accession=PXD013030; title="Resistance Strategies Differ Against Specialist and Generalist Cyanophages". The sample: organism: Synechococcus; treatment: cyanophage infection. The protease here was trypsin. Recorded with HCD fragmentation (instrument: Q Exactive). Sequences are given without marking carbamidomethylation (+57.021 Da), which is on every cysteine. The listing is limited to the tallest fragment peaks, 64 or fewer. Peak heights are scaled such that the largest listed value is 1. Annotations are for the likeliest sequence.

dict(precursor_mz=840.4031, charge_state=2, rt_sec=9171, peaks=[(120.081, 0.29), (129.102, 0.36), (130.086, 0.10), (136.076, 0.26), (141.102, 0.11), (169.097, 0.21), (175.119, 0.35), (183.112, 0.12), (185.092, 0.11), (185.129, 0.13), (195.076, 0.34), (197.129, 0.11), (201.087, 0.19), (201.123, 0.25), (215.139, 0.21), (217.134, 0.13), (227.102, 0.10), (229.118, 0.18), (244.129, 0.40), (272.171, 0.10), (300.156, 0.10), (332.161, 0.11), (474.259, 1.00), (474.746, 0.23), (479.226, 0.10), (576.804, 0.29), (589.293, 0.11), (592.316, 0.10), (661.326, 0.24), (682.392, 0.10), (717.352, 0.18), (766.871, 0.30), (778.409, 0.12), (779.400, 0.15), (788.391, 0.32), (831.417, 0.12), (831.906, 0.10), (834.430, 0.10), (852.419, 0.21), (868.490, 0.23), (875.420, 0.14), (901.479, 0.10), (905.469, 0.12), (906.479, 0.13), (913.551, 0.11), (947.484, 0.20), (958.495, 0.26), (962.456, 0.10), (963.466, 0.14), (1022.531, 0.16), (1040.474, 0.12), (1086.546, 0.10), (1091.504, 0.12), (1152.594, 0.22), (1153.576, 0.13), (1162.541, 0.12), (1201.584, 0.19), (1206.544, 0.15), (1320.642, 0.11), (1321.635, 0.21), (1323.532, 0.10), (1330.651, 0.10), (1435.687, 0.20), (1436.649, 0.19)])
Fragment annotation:
175.119  y1
589.293  y5
717.352  y6
788.391  y7
901.479  y8
958.495  y9
1086.546  y10
1201.584  y11
1435.687  y13
766.871  y14^2+
332.161  b3
479.226  b4
963.466  b9
1091.504  b10
1206.544  b11
1330.651  y12-H2O
217.134  a2
300.156  int. PTT
120.081  Imm-F
Top candidate: FPSFS(+27.99)QGLAQDPTTR
Confidence: 90%
Modifications: formylation on S5
Molecular formula: C74H110N20O25
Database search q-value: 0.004
Observed mass: 1678.792 Da
Order taken from the database: P12-T14